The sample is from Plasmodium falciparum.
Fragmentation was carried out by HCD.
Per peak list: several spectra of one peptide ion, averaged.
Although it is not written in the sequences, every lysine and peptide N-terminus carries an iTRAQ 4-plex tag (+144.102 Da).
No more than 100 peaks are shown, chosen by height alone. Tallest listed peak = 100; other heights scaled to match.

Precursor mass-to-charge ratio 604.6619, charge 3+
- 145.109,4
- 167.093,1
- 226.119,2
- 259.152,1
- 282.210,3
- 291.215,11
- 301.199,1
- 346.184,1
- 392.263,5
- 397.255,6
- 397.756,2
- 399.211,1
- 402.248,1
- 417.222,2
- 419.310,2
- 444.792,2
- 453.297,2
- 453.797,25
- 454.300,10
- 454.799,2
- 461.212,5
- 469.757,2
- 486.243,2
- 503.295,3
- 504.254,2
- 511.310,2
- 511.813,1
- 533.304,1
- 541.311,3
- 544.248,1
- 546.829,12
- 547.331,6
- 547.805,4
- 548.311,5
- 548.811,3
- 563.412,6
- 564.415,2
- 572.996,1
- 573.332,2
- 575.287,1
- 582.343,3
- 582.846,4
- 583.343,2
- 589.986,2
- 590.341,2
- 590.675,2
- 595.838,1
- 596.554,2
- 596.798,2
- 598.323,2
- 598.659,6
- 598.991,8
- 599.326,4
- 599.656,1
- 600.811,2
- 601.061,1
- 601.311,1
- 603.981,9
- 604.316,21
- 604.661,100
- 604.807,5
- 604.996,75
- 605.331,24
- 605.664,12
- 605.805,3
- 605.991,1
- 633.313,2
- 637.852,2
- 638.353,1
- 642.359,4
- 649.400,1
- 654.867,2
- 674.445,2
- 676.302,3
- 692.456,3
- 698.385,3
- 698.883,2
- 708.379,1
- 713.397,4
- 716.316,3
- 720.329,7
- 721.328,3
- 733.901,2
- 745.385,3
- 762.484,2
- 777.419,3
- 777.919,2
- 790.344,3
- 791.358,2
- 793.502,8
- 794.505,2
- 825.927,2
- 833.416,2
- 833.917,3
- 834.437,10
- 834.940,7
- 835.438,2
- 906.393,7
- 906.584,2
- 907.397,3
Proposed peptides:
- NSASTDADITEKK 99%
Modified residues: only the fixed ones
Theoretical neutral mass: 1810.9638 Da
Cleavages seen: 11 of 12
Residues the ladder does not order: T5-D6
Explained peaks: 291.215 y1+, 563.412 y2+, 282.210 y2++, 692.456 y3+, 793.502 y4+, 397.255 y4++, 906.584 y5+, 453.797 y5++, 511.310 y6++, 546.829 y7++, 654.867 y9++, 698.385 y10++, 733.901 y11++, 777.419 y12++, 259.152 b1+, 346.184 b2+, 417.222 b3+, 504.254 b4+, 720.329 b6+, 791.358 b7+, 906.393 b8+, 674.445 y3-H2O+, 444.792 y5-H2O++, 399.211 b3-H2O+, 486.243 b4-H2O+, 598.659 p-H2O+++, 598.991 p-NH3+++, 604.661 p+++, 402.248 EK internal, 503.295 TEK internal, 145.109 whole tag, 397.756 y4++ M+1, 454.300 y5++ M+1, 454.799 y5++ M+2, 511.813 y6++ M+1, 547.331 y7++ M+1, 564.415 y2+ M+1, 599.326 p-NH3+++ M+1, 599.656 p-NH3+++ M+2, 604.996 p+++ M+1, 605.331 p+++ M+2, 605.664 p+++ M+3, 698.883 y10++ M+1, 721.328 b6+ M+1, 777.919 y12++ M+1, 794.505 y4+ M+1, 907.397 b8+ M+1